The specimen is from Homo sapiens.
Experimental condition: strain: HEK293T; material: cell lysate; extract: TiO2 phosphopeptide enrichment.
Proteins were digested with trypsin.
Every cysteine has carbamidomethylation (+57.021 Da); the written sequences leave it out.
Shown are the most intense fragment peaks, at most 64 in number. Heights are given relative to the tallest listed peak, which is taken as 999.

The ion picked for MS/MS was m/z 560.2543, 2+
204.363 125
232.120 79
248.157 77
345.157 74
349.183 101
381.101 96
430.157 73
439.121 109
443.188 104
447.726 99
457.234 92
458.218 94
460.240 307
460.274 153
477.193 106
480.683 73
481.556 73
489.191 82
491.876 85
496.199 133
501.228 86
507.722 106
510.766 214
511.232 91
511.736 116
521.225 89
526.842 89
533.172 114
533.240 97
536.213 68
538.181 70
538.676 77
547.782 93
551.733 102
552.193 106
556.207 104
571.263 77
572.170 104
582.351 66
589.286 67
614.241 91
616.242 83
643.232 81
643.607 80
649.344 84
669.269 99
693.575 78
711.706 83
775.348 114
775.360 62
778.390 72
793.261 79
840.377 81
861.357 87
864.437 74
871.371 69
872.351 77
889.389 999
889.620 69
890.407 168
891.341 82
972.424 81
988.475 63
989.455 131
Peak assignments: 248.157 [y2], 460.240 [y4], 589.286 [y5], 775.348 [y7], 889.389 [y8], 988.475 [y9], 345.157 [b3], 872.351 [b8], 571.263 [y5-H2O], 871.371 [y8-H2O], 643.232 [b6-NH3], 551.733 [prec-NH3^2], 430.157 [int. NDAE]
Top candidate: MVNDAEPDTK (0.99)
Calculated monoisotopic mass: 1118.4914 Da
Explained intensity: 31%
Measured neutral mass: 1118.494 Da
Order not fixed by the main ion series: D4-A5, P7-D8, T9-K10